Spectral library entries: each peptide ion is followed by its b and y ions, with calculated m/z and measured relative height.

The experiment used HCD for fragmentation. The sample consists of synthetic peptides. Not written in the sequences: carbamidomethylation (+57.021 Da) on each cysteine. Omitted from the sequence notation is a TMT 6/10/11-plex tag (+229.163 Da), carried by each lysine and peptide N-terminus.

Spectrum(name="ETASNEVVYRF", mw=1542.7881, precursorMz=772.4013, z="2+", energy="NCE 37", peak_list=[(166.086, 4, "y1"), (322.187, 7, "y2"), (359.213, 34, "b1"), (460.260, 16, "b2"), (485.251, 6, "y3"), (531.298, 15, "b3"), (584.319, 6, "y4"), (618.330, 15, "b4"), (683.388, 21, "y5"), (689.862, 24, "b10 2+"), (732.373, 35, "b5"), (812.430, 7, "y6"), (861.415, 100, "b6"), (926.473, 8, "y7"), (960.484, 56, "b7"), (1013.505, 13, "y8"), (1059.552, 33, "b8"), (1084.542, 15, "y9"), (1185.590, 37, "y10"), (1222.615, 9, "b9")])

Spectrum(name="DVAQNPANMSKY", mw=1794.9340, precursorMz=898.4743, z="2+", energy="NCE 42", peak_list=[(345.197, 100, "b1"), (444.266, 50, "b2"), (515.303, 52, "b3"), (539.339, 13, "y2"), (626.371, 21, "y3"), (643.361, 37, "b4"), (757.412, 51, "y4"), (854.457, 7, "b6"), (871.455, 13, "y5"), (925.494, 5, "b7"), (942.492, 6, "y6"), (1039.544, 28, "y7"), (1153.587, 3, "y8"), (1170.578, 2, "b9")])

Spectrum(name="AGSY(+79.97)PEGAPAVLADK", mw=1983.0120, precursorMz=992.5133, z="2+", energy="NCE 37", peak_list=[(301.207, 29, "b1"), (358.229, 23, "b2"), (376.276, 100, "y1"), (445.261, 30, "b3"), (491.303, 23, "y2"), (562.340, 30, "y3"), (675.424, 25, "y4"), (688.290, 29, "b4"), (774.492, 9, "y5"), (845.529, 3, "y6"), (914.386, 12, "b6"), (942.582, 53, "y7"), (971.407, 12, "b7"), (1013.619, 7, "y8"), (1042.444, 32, "b8"), (1070.641, 13, "y9"), (1210.534, 6, "b10"), (1296.736, 25, "y11"), (1309.603, 10, "b11"), (1422.687, 5, "b12"), (1493.724, 3, "b13"), (1608.751, 6, "b14"), (1626.798, 3, "y13")])

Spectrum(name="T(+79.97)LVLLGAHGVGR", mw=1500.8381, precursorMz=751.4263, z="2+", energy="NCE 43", peak_list=[(175.119, 97, "y1"), (232.140, 34, "y2"), (327.178, 5, "y7 2+"), (383.720, 7, "y8 2+"), (388.230, 82, "y4"), (411.184, 52, "b1"), (524.268, 7, "b2"), (525.289, 41, "y5"), (546.338, 34, "y11 2+"), (557.815, 3, "b8 2+"), (586.326, 6, "b9 2+"), (596.326, 21, "y6"), (623.337, 19, "b3"), (653.348, 100, "y7"), (736.421, 11, "b4"), (766.432, 64, "y8"), (849.505, 3, "b5"), (879.516, 70, "y9"), (906.526, 5, "b6"), (977.563, 4, "b7"), (978.584, 48, "y10"), (1091.668, 52, "y11")])

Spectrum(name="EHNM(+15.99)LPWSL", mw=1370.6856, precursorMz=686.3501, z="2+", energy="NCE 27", peak_list=[(219.134, 3, "y2"), (359.213, 1, "b1"), (379.179, 16, "b4 2+"), (405.213, 3, "y3"), (435.721, 50, "b5 2+"), (484.247, 33, "b6 2+"), (496.272, 6, "b2"), (502.266, 71, "y4"), (577.287, 35, "b7 2+"), (610.315, 4, "b3"), (615.350, 6, "y5"), (620.803, 35, "b8 2+"), (757.350, 14, "b4"), (870.434, 100, "b5"), (967.487, 1, "b6"), (1153.566, 2, "b7")])

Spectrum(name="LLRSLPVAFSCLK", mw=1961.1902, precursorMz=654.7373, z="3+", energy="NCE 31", peak_list=[(306.723, 12, "b3 2+"), (325.199, 19, "y3 2+"), (343.254, 6, "b1"), (350.239, 13, "b4 2+"), (368.715, 14, "y4 2+"), (376.276, 82, "y1"), (406.781, 20, "b5 2+"), (442.249, 9, "y5 2+"), (455.308, 16, "b6 2+"), (456.338, 3, "b2"), (477.768, 4, "y6 2+"), (489.360, 65, "y2"), (504.842, 45, "b7 2+"), (540.361, 95, "b8 2+"), (575.828, 12, "y8 2+"), (612.439, 1, "b3"), (613.895, 91, "b9 2+"), (649.390, 86, "y3"), (657.411, 53, "b10 2+"), (699.471, 2, "b4"), (736.422, 100, "y4"), (737.426, 67, "b11 2+"), (753.937, 2, "y11 2+"), (793.968, 26, "b12 2+"), (810.479, 9, "y12 2+"), (812.556, 12, "b5"), (883.491, 54, "y5"), (954.528, 40, "y6"), (1008.677, 16, "b7"), (1053.596, 6, "y7"), (1079.714, 33, "b8"), (1150.649, 17, "y8"), (1226.782, 17, "b9"), (1263.733, 5, "y9"), (1313.814, 7, "b10"), (1350.765, 2, "y10")])

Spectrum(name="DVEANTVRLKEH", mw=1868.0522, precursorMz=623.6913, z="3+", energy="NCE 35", peak_list=[(156.077, 100, "y1"), (285.119, 8, "y2"), (345.197, 64, "b1"), (378.234, 8, "y4 2+"), (444.266, 20, "b2"), (505.819, 8, "y6 2+"), (556.343, 4, "y7 2+"), (557.806, 16, "b8 2+"), (573.308, 56, "b3"), (613.364, 4, "y8 2+"), (614.348, 4, "b9 2+"), (642.377, 16, "y3"), (644.345, 24, "b4"), (648.883, 36, "y9 2+"), (713.404, 12, "y10 2+"), (755.461, 20, "y4"), (758.388, 24, "b5"), (762.938, 36, "y11 2+"), (859.436, 16, "b6"), (958.504, 4, "b7")])

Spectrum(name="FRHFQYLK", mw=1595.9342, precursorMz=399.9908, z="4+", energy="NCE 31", peak_list=[(267.173, 2, "b2 2+"), (315.847, 8, "b5 3+"), (335.703, 13, "b3 2+"), (376.276, 100, "y1"), (409.237, 20, "b4 2+"), (473.266, 93, "b5 2+"), (489.360, 24, "y2"), (533.340, 3, "b2"), (554.798, 21, "b6 2+"), (652.423, 5, "y3"), (817.467, 2, "b4"), (945.526, 3, "b5")])

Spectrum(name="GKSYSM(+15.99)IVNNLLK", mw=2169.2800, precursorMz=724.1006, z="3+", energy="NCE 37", peak_list=[(287.192, 2, "b1"), (322.728, 4, "b2 2+"), (366.244, 6, "b3 2+"), (376.276, 100, "y1"), (447.776, 14, "b4 2+"), (489.360, 97, "y2"), (491.292, 44, "b5 2+"), (564.810, 80, "b6 2+"), (602.444, 33, "y3"), (621.352, 46, "b7 2+"), (638.878, 51, "y9 2+"), (644.450, 2, "b2"), (670.886, 28, "b8 2+"), (716.487, 33, "y4"), (727.908, 20, "b9 2+"), (784.929, 18, "b10 2+"), (830.530, 54, "y5"), (894.545, 4, "b4"), (898.013, 2, "b12 2+"), (929.598, 23, "y6"), (981.577, 5, "b5"), (1042.682, 4, "y7"), (1128.612, 2, "b6"), (1241.696, 2, "b7"), (1276.750, 3, "y9")])

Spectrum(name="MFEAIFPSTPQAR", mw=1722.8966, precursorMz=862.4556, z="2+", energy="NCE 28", peak_list=[(175.119, 22, "y1"), (361.211, 61, "b1"), (471.267, 23, "y4"), (508.279, 24, "b2"), (572.315, 7, "y5"), (637.322, 63, "b3"), (708.359, 53, "b4"), (756.400, 94, "y7"), (821.443, 100, "b5"), (903.468, 86, "y8"), (968.511, 87, "b6"), (1016.552, 31, "y9"), (1087.589, 44, "y10"), (1152.596, 6, "b8"), (1216.632, 26, "y11"), (1253.644, 17, "b9"), (1363.700, 43, "y12")])

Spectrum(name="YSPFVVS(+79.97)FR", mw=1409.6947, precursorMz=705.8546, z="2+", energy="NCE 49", peak_list=[(175.119, 76, "y1"), (322.187, 23, "y2"), (393.234, 72, "b1"), (480.266, 100, "b2"), (577.318, 8, "b3"), (724.387, 45, "b4"), (823.455, 6, "b5")])